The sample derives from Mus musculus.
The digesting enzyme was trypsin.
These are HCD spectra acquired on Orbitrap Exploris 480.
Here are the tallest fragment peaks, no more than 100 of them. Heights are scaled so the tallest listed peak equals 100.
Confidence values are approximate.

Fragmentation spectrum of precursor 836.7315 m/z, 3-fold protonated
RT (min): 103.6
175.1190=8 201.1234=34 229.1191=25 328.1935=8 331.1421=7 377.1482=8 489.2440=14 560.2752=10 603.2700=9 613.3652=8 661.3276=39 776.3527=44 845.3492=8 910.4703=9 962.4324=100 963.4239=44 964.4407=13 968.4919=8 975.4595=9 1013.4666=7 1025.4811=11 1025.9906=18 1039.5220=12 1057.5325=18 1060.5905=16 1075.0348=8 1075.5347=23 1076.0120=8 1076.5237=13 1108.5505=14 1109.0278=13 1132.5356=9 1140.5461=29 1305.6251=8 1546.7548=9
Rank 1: EVMVDDRLVTM[Oxidation]QIWDTAGQER
How sure: firm, 99%
Modifications: oxidation on M11 | Error: -2.3 ppm | Explained intensity: 71% | Bonds covered: 13 of 20 | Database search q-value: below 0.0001 | Protein match: Ras-related protein Rab-7a (Rab7a, P51150) | Location: 49-69 | Taxon: Mus musculus | Residues whose order the peaks leave open: E1-V2, R7-V9, T10-M11, G18-E20
Peak annotations:
175.1190,y1
201.1234,a2
229.1191,b2
377.1482,int. TM[Oxidation]Q
489.2440,y4
560.2752,y5
661.3276,y6
776.3527,y7
910.4703,y15^2+
962.4324,y8
1025.4811,y17^2+
1025.9906,y17^2+ M+1
1039.5220,b9-H2O
1057.5325,b9
1075.0348,y18^2+
1075.5347,y9
1108.5505,y19-CH4SO^2+
1140.5461,y19^2+
1305.6251,b11
1546.7548,b13